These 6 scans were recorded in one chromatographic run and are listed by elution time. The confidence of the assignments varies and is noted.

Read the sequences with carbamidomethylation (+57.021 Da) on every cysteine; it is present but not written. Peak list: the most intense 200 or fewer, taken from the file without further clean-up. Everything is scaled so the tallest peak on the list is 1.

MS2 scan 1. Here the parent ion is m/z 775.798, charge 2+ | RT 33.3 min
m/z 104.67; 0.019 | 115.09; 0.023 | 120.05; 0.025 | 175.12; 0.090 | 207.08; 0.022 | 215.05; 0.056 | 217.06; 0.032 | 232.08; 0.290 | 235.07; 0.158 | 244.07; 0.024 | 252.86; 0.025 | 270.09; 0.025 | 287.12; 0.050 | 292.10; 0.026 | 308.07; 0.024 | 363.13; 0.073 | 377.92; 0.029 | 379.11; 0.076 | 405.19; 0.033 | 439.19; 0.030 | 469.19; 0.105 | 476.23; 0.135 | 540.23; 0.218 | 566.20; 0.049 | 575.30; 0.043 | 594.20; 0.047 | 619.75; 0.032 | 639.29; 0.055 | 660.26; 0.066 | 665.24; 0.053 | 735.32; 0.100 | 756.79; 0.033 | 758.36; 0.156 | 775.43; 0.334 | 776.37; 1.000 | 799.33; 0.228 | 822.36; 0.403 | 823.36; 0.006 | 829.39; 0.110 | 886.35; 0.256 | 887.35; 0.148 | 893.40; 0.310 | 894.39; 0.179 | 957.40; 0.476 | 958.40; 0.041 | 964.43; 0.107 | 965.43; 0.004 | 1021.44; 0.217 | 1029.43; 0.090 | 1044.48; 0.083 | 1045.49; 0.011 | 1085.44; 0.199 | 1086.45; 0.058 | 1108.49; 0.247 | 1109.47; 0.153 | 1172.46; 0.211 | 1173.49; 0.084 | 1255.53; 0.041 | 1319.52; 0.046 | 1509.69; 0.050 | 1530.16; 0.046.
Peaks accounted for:
y1 175.12
y3 469.19
y4 540.23
y5 639.29
y6 799.33
y7 886.35
y8 957.40
y10 1085.44
y11 1172.46
y12 1319.52
y12^2 660.26
b2 232.08
b3 379.11
b6 594.20
b7 665.24
a6 566.20
internal M[+15.9949]S-CO 207.08
internal M[+15.9949]S-H2O 217.06
internal M[+15.9949]S 235.07
internal M[+15.9949]SG 292.10
internal CM[+15.9949] 308.07
internal M[+15.9949]SGA 363.13
y8 M+1 958.40
y10 M+1 1086.45
Candidates: {"ACM[+15.9949]SGAASCVAMM[+31.9898]R": "low, 55%", "ACM[+15.9949]SGAASCVAM[+31.9898]MR": "very low, 35%"}
The site of the modification is ambiguous.

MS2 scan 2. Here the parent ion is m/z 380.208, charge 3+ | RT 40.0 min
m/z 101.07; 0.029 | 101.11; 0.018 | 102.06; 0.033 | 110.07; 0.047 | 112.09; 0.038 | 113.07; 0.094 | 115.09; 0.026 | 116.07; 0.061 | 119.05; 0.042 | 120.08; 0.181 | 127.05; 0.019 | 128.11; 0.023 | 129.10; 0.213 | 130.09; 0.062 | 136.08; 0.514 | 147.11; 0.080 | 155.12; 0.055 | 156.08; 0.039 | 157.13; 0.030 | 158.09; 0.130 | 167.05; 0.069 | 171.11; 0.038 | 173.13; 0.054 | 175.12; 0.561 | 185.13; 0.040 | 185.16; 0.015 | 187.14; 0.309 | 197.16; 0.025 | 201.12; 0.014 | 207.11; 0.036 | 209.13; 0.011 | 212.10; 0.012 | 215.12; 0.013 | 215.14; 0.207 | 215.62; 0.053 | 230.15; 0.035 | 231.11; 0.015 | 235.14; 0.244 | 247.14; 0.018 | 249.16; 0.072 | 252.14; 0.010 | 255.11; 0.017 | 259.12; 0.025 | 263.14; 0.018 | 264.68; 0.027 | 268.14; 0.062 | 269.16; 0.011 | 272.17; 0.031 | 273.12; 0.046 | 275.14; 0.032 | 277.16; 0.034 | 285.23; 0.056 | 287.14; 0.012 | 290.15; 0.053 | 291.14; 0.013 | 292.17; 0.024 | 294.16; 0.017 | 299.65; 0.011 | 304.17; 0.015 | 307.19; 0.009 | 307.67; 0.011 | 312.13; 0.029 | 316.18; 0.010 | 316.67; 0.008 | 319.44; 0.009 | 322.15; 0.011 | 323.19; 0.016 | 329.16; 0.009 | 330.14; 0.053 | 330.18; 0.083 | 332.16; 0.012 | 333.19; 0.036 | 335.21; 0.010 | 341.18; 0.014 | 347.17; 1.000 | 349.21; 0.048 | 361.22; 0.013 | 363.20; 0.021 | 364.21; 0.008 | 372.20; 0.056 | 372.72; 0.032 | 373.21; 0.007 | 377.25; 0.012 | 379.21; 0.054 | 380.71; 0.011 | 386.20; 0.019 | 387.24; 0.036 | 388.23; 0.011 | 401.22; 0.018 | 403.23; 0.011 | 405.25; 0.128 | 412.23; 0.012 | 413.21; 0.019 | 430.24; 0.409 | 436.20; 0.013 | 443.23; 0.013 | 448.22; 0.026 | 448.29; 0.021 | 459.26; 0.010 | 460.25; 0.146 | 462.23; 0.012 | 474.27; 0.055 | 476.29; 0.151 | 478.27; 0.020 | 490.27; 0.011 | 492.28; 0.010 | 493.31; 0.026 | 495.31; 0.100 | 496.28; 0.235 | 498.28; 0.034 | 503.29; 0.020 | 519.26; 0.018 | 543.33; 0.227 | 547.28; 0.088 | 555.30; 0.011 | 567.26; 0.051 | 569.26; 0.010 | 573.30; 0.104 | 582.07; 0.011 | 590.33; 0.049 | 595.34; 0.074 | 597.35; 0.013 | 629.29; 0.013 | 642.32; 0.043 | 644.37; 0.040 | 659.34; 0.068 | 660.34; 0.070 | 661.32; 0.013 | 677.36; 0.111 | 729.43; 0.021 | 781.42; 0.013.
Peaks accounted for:
y1 175.12
y2 290.15
y3 347.17
y4 460.25
y5 547.28
y6 661.32
b2 292.17
b3 405.25
b4 476.29
b5 590.33
b6 677.36
y1-NH3 158.09
y2-NH3 273.12
y3-H2O 329.16
y3-NH3 330.14
y4-NH3 443.23
b2-NH3 275.14
b3-H2O 387.24
b3-NH3 388.23
b4-NH3 459.26
b5-NH3 573.30
b6-H2O 659.34
b6-NH3 660.34
b6-H2O^2 330.18
a1 101.11
a3 377.25
a4 448.29
internal IA-CO 157.13
internal LG 171.11
internal SL-CO 173.13
internal IA 185.13
internal SL 201.12
internal YI-CO 249.16
internal YI 277.16
internal IANS 386.20
internal YIAN 462.23
imm(R-NH3) 112.09
imm(Y) 136.08
Candidates: {"KYIANSLGDR with an M+2 precursor": "very high, 99%"}
Molecular formula: C49H81N15O16 | Calculated mass: 1135.5986 Da | Order not fixed by the main ion series: K1-Y2

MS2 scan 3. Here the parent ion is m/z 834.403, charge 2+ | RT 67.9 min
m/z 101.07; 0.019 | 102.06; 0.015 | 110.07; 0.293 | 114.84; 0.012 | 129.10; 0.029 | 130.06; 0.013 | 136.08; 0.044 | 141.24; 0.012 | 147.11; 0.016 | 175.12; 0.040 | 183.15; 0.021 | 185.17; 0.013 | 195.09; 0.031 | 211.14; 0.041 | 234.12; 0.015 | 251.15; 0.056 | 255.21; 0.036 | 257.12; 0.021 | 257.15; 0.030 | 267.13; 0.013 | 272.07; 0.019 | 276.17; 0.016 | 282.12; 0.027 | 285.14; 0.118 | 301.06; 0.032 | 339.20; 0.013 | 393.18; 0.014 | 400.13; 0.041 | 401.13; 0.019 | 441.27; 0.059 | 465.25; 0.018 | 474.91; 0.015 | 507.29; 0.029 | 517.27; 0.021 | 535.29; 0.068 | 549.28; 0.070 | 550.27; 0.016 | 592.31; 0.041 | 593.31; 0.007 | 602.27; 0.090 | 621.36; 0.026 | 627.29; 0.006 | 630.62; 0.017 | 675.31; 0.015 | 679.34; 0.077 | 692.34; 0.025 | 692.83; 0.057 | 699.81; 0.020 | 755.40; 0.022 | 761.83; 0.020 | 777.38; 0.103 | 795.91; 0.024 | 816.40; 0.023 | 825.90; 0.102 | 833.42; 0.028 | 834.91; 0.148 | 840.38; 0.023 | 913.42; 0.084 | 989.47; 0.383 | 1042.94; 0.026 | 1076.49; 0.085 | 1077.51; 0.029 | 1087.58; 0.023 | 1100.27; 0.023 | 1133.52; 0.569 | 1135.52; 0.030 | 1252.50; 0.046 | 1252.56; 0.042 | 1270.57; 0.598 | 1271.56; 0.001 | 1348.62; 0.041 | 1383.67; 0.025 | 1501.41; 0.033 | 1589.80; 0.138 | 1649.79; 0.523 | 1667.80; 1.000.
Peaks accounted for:
y1 175.12
y2 276.17
y4 549.28
y6 777.38
y8 989.47
y9 1076.49
y10 1133.52
y11 1270.57
y12 1383.67
y12^2 692.34
b2 285.14
b4 535.29
b5 592.31
b6 679.34
y11-H2O 1252.56
y11-NH3^2 627.29
b2-H2O 267.13
b4-H2O 517.27
a2 257.15
a4 507.29
p-NH3^2 825.90
p 1667.80
internal HG 195.09
internal LH 251.15
internal HGS 282.12
imm(E) 102.06
imm(H) 110.07
b5 M+1 593.31
y11 M+1 1271.56
Candidates: {"[+42.0106]-LELHGSPDVESWTR": "moderate, 80%"}

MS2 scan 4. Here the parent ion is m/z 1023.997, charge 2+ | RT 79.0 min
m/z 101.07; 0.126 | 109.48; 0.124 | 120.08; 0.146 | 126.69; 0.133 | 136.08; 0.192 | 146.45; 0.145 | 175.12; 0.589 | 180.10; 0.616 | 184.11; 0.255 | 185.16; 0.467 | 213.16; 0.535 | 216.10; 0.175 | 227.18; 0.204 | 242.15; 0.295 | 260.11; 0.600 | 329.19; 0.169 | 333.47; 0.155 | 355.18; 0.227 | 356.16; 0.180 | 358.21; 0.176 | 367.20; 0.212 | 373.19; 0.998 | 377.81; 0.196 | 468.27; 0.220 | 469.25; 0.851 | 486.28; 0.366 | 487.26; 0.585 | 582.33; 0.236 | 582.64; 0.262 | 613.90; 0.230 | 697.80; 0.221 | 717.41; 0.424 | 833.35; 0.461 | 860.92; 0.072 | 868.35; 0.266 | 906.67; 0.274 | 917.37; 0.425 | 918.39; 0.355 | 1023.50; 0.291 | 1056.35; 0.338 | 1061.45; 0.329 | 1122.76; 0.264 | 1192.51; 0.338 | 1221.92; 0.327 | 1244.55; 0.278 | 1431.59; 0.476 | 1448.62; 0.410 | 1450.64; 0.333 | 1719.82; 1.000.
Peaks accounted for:
y1 175.12
y4 487.26
y7 833.35
y9 1061.45
y10 1192.51
y12 1448.62
b2 260.11
b3 373.19
b4 486.28
y12-NH3 1431.59
b3-H2O 355.18
b3-NH3 356.16
b4-H2O 468.27
b4-NH3 469.25
b5-NH3 582.33
a1 101.07
internal LL 227.18
internal LQ 242.15
internal MLL 358.21
Candidates: {"QMLLLQQMDICADQPSR": "very high, 99%"}
Molecular formula: C84H143N25O28S3 | Calculated mass: 2045.9697 Da | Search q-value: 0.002 | Termini: one end was not made by the enzyme | Order not fixed by the main ion series: Q1-M2, D9-I10, C11-D13, Q14-S16

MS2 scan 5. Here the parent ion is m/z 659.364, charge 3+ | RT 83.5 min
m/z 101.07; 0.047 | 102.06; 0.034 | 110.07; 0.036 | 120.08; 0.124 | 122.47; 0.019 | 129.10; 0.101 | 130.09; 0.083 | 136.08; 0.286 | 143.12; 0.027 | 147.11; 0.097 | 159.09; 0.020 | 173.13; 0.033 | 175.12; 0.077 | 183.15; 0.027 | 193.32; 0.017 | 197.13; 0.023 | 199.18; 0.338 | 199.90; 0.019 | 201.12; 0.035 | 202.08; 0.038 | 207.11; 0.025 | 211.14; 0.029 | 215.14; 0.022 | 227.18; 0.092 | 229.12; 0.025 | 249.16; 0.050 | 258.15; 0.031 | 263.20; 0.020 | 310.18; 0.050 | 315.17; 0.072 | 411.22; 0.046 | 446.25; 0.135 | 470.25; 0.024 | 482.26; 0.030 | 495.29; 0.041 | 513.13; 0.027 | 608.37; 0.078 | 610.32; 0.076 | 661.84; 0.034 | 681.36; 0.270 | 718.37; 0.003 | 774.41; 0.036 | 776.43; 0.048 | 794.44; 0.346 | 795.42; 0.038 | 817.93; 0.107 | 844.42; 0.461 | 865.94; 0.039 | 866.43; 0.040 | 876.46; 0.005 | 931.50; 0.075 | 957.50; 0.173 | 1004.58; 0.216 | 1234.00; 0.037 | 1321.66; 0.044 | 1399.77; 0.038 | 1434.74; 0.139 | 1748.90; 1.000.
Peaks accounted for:
y1 147.11
y10 1321.66
y11 1434.74
y12^2 774.41
y13^2 817.93
y14 1748.90
y15^2 931.50
b2 227.18
y1-H2O 129.10
y1-NH3 130.09
y2-H2O 258.15
y14-H2O^2 865.94
b4-NH3 411.22
a2 199.18
internal SL-CO 173.13
internal SL 201.12
internal NS 202.08
internal INS 315.17
imm(E) 102.06
imm(F) 120.08
Candidates: {"LINSLLEEIRLEEFEK with an M+1 precursor": "high, 90%"}
Molecular formula: C89H147N21O29 | Calculated mass: 1974.0674 Da | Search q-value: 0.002 | Order not fixed by the main ion series: E7-E15

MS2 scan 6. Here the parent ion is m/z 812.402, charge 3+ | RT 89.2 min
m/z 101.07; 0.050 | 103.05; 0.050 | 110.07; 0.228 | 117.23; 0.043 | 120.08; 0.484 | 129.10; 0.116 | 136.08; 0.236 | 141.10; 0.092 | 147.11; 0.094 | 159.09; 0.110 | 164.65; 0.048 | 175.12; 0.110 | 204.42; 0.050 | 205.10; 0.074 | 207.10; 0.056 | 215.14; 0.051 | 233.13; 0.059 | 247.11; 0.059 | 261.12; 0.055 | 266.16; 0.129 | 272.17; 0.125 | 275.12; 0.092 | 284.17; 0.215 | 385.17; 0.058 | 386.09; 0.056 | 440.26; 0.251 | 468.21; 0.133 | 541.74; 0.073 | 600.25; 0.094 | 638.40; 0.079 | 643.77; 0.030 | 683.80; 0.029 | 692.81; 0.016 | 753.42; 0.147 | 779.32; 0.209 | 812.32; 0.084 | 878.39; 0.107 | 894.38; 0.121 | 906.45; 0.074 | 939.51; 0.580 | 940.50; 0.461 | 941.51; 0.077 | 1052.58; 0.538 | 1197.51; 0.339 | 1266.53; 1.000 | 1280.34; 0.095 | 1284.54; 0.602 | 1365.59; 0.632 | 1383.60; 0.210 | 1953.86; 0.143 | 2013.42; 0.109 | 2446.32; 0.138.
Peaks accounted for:
y1 147.11
y2 284.17
y4 440.26
y6 638.40
y7 753.42
y8 939.51
y9 1052.58
b2 275.12
b7 779.32
b8 878.39
b9^2 468.21
b10^2 541.74
b11 1197.51
b12 1284.54
b13 1383.60
y1-H2O 129.10
y2-H2O 266.16
b3-H2O 385.17
b12-H2O 1266.53
b13-H2O 1365.59
b13-NH3^2 683.80
internal GF 205.10
imm(Q) 101.07
imm(H) 110.07
imm(F) 120.08
imm(W) 159.09
Candidates: {"HHQN[+0.9840]GGFVGFDSVIWDVVGVHK": "very high, 98%"}
Molecular formula: C112H159N31O31 | Calculated mass: 2434.1818 Da | Order not fixed by the main ion series: Q3-F7, G19-V20

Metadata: Sample source (organism): Drosophila melanogaster. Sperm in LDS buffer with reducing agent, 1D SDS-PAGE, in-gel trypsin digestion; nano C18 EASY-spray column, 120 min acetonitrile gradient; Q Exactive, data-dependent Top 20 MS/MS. Sample details: strain: w1118; material: sperm from seminal vesicles; time: 7 days old; medium: cornmeal medium. Proteins were proteolysed with trypsin. Data were collected on Q Exactive.